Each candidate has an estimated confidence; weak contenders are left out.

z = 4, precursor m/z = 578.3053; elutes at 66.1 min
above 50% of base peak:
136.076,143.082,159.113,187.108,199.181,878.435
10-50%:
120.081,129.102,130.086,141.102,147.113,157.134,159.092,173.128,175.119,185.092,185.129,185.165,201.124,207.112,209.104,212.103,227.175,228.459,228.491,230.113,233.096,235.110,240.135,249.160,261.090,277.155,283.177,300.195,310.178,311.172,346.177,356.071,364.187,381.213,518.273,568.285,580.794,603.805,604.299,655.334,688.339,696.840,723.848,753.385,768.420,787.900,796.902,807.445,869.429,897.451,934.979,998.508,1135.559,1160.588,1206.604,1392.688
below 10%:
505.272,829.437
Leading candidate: AASVLLYSLWAHTELHHAYK (confidence 99%)
Mods: none; Formula: C109H160N28O28; Calculated mass: 2309.1957 Da; Error: -1.6 ppm; Matched intensity: 76%; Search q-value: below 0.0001; From protein: Plakophilin-2 (PKP2, Q99959); Organism: Homo sapiens
Matched peaks:
147.113  y1
310.178  y2
381.213  y3
518.273  y4
655.334  y5
768.420  y6
897.451  y7
998.508  y8
1135.559  y9
568.285  y9^2
1206.604  y10
603.805  y10^2
1392.688  y11
696.840  y11^2
753.385  y12^2
796.902  y13^2
878.435  y14^2
934.979  y15^2
143.082  b2
230.113  b3
129.102  y1-H2O
130.086  y1-NH3
364.187  y3-NH3
688.339  y11-NH3^2
787.900  y13-H2O^2
869.429  y14-H2O^2
212.103  b3-H2O
311.172  b4-H2O
159.113  int(SV-CO)
173.128  int(SL-CO)
187.108  int(SV)
199.181  int(LL-CO)
201.124  int(SL)
207.112  int(AY-CO)
209.104  int(AH)
227.175  int(LL)
235.110  int(AY)
249.160  int(LY-CO)
277.155  int(LY)
300.195  int(SVL)
136.076  immonium Y
159.092  immonium W

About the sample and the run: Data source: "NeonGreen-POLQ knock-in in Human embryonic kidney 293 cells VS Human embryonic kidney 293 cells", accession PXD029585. The sample comes from Homo sapiens. Experimental condition: strain: HEK-293T; material: nuclear extract; extract: mNeonGreen-Trap immunoprecipitation. The digest was prepared with trypsin. Tandem mass spectra were obtained on Orbitrap Exploris 480 by means of HCD fragmentation.